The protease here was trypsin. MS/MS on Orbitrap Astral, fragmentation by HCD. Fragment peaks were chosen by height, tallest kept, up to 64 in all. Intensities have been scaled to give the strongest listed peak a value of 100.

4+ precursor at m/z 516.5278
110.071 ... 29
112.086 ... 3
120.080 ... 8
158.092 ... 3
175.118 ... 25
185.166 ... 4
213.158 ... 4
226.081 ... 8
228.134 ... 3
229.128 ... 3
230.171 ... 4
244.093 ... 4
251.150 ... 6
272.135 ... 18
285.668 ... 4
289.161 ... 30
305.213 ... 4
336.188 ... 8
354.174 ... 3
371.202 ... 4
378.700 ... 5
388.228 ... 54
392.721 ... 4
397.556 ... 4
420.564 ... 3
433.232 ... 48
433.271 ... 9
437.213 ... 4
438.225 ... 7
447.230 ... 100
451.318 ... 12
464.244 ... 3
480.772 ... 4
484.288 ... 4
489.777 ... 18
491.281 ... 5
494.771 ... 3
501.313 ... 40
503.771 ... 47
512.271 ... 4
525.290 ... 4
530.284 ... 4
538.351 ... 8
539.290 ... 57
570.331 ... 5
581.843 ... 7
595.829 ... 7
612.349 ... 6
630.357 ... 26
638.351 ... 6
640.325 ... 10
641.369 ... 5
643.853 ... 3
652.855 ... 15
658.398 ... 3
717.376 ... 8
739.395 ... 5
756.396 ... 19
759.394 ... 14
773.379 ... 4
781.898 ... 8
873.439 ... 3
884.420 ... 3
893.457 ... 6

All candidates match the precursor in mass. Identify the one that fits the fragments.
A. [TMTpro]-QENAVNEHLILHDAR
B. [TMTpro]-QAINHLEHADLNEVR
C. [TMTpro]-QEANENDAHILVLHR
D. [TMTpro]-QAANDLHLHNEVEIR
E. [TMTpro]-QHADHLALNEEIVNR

Choose E, [TMTpro]-QHADHLALNEEIVNR.

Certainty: 99%
Peak assignments: immonium H (110.071), immonium R-NH3 (112.086), y1-NH3 (158.092), y1 (175.118), internal IV-CO (185.166), internal IV (213.158), internal NE-H2O (226.081), internal LN (228.134), internal NE (244.093), internal HL (251.150), y2-NH3 (272.135), b2 2+ (285.668), y2 (289.161), cleaved tag (305.213), b6 3+ (336.188), y3-NH3 (371.202), b4 2+ (378.700), y3 (388.228), b8 3+ (397.556), b1 (433.271), internal ADHL (437.213), b5-H2O 2+ (438.225), b5 2+ (447.230), y4-NH3 (484.288), b6-H2O 2+ (494.771), y4 (501.313), b6 2+ (503.771), p-NH3 4+ (512.271), b7-H2O 2+ (530.284), b7 2+ (539.290), b2 (570.331), b8 2+ (595.829), y5-H2O (612.349), y5 (630.357), b3 (641.369), b9-H2O 2+ (643.853), b9 2+ (652.855), b10 2+ (717.376), b4 (756.396), y6 (759.394), b11-NH3 2+ (773.379), b11 2+ (781.898), y7 (873.439), b5 (893.457)